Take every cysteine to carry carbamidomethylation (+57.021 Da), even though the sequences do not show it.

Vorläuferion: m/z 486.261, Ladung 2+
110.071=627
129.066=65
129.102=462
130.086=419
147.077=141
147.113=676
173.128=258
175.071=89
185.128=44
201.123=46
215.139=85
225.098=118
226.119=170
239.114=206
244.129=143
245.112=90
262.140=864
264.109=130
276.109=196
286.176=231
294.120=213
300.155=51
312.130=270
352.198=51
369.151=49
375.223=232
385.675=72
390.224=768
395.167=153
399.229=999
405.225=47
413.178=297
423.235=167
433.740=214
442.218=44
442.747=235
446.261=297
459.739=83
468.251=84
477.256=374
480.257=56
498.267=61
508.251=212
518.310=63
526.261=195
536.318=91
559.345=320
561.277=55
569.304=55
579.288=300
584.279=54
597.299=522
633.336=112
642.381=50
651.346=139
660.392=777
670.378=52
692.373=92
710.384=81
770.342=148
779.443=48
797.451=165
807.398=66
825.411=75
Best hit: SSHTLAIDK [high]
Modified residues: none; Cleavages seen: 8 of 8; Residues whose order the peaks leave open: none
Matched peaks: 399.229 = y7^2+ | 262.140 = y2 | 660.392 = y6 | 390.224 = y7-18^2+ | 147.113 = y1 | 110.071 = imm H | 597.299 = b6 | 129.102 = y1-18 | 130.086 = y1-17 | 477.256 = precursor-18^2+ | 559.345 = y5 | 579.288 = b6-18 | 413.178 = b4 | 446.261 = y4 | 312.130 = b3 | 442.747 = y8^2+ | 375.223 = y3 | 286.176 = TLA internal | 433.740 = y8-18^2+ | 294.120 = b3-18 | 508.251 = b5-18 | 239.114 = HT internal | 526.261 = b5 | 423.235 = HTLA internal | 797.451 = y7 | 395.167 = b4-18 | 244.129 = y2-18 | 147.077 = a2 | 225.098 = SH internal | 692.373 = b7-18 | 245.112 = y2-17 | 175.071 = b2 | 215.139 = TL internal | 710.384 = b7 | 825.411 = b8 | 807.398 = b8-18 | 498.267 = a5 | 569.304 = a6 | 352.198 = HTL internal | 300.155 = AID internal | 642.381 = y6-18 | 779.443 = y7-18 | 185.128 = LA internal

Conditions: The sample: run type: standard. Fragmentation was done with HCD. Sample: chemically synthesised peptides.